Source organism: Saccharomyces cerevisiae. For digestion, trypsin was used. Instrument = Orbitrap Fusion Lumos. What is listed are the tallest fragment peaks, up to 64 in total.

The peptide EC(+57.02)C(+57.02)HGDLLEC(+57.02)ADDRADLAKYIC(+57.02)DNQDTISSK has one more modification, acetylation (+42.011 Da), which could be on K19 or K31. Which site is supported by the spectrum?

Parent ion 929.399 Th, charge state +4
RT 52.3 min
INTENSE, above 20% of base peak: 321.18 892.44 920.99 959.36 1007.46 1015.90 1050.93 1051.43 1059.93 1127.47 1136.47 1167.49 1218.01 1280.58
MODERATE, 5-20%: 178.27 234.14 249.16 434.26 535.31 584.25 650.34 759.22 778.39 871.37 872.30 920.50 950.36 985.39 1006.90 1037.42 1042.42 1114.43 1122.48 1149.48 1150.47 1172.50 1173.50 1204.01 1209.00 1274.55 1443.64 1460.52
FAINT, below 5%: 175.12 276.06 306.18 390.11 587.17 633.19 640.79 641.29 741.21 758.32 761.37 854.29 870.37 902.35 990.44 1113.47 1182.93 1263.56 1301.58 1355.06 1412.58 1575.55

The modification sits at K19, so the peptide is EC(+57.02)C(+57.02)HGDLLEC(+57.02)ADDRADLAK(+42.01)YIC(+57.02)DNQDTISSK. The fragment evidence, b19^2 at 1136.47, y10 at 1167.49 and b20^2 at 1218.01, agrees with K19 but not with K31.

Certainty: strong
Peak identities: {"234.14": "y2", "321.18": "y3", "434.26": "y4", "535.31": "y5", "650.34": "y6", "778.39": "y7", "892.44": "y8", "1007.46": "y9", "1167.49": "y10", "584.25": "y10^2", "1280.58": "y11", "640.79": "y11^2", "1443.64": "y12", "587.17": "b4", "759.22": "b6", "872.30": "b7", "985.39": "b8", "1114.43": "b9", "1460.52": "b12", "1575.55": "b13", "959.36": "b16^2", "1015.90": "b17^2", "1051.43": "b18^2", "1136.47": "b19^2", "1218.01": "b20^2", "1274.55": "b21^2", "761.37": "y7-17", "990.44": "y9-17", "1149.48": "y10-18", "1150.47": "y10-17", "1263.56": "y11-17", "741.21": "b6-18", "854.29": "b7-18", "950.36": "b16-18^2", "1006.90": "b17-18^2", "1042.42": "b18-18^2", "1127.47": "b19-18^2", "1209.00": "b20-18^2", "276.06": "C(+57.02)D internal", "390.11": "C(+57.02)DN internal", "641.29": "y11^2 iso1"}